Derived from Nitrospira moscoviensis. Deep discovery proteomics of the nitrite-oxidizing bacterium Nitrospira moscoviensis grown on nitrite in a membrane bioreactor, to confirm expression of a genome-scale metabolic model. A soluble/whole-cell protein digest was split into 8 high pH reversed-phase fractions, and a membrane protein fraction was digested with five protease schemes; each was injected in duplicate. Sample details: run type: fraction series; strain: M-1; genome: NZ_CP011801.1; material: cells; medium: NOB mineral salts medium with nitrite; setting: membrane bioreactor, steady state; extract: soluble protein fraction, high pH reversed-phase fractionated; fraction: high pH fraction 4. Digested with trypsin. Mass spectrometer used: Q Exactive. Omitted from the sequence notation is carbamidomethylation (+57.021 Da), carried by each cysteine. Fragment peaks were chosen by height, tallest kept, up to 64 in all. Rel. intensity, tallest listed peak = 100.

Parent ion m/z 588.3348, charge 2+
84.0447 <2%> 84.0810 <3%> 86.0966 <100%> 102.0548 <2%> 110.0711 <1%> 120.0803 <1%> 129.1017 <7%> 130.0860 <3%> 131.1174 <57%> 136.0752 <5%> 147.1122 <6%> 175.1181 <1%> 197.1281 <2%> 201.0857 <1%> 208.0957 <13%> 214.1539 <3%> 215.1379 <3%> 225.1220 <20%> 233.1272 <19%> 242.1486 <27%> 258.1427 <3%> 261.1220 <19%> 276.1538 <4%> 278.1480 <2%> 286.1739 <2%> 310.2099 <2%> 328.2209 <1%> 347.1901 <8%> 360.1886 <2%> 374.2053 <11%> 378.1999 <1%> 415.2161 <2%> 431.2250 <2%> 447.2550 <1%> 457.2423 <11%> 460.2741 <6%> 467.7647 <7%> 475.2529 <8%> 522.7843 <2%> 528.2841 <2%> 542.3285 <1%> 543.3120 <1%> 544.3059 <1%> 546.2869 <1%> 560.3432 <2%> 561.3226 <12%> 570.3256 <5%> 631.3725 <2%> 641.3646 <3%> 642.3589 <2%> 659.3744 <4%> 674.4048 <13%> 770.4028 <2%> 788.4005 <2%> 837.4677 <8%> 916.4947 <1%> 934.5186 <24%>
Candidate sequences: {"LQPYLTLAEK": 0.99}
Molecular formula: C55H90N12O16; Precursor mass error: -4.0 ppm; Explained intensity: 75%; Bond coverage: 8 of 9; Source protein: D-3-phosphoglycerate dehydrogenase (serA, A0A0K2GHQ9); Order not fixed by the main ion series: L1-Q2
Peak labels: Imm-E-H2O = 84.0447 | Imm-K-NH3 = 84.0810 | Imm-L/I = 86.0966 | Imm-E = 102.0548 | y(1)-H2O = 129.1017 | y(1)-NH3 = 130.0860 | Imm-Y = 136.0752 | y(1) = 147.1122 | internal LT-H2O = 197.1281 | internal AE = 201.0857 | a(2) = 214.1539 | internal LT = 215.1379 | b(2)-NH3 = 225.1220 | internal PY-CO = 233.1272 | b(2) = 242.1486 | y(2)-H2O = 258.1427 | internal PY = 261.1220 | y(2) = 276.1538 | internal TLA = 286.1739 | internal LTL-H2O = 310.2099 | internal LTL = 328.2209 | y(3) = 347.1901 | internal YLT-H2O = 360.1886 | internal PYL = 374.2053 | internal YLT = 378.1999 | internal TLAE = 415.2161 | y(4) = 460.2741 | y(8)++ = 467.7647 | internal PYLT = 475.2529 | y(9)-H2O++ = 522.7843 | y(5)-H2O = 543.3120 | y(5) = 561.3226 | internal PYLTLA = 659.3744 | y(6) = 674.4048 | y(7) = 837.4677 | y(8) = 934.5186